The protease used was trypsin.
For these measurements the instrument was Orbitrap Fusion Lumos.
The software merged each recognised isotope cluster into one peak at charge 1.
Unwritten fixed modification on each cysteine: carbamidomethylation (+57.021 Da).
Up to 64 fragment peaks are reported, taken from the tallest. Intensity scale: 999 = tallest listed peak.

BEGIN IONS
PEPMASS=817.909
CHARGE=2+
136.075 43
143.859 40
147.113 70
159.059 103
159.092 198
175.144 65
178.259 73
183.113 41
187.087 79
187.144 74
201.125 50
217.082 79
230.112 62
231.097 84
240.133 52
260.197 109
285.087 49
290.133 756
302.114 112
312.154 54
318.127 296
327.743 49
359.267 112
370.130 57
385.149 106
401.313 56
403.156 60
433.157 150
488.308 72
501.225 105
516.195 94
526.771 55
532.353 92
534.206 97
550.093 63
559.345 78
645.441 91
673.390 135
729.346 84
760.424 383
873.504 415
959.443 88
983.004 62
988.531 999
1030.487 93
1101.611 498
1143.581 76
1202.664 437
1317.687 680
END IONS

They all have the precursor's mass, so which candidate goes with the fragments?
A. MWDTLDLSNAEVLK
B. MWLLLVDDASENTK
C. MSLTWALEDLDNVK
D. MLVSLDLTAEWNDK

Final answer: A, MWDTLDLSNAEVLK.

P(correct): 0.99
Labelled peaks: {"147.113": "y1", "159.092": "immonium W", "183.113": "int(LS-H2O)", "201.125": "int(LS)", "217.082": "int(DT)", "260.197": "y2", "290.133": "a2", "302.114": "int(WD)", "318.127": "b2", "359.267": "y3", "433.157": "b3", "488.308": "y4", "516.195": "b4-H2O", "534.206": "b4", "559.345": "y5", "673.390": "y6", "760.424": "y7", "873.504": "y8", "988.531": "y9", "1101.611": "y10", "1202.664": "y11", "1317.687": "y12"}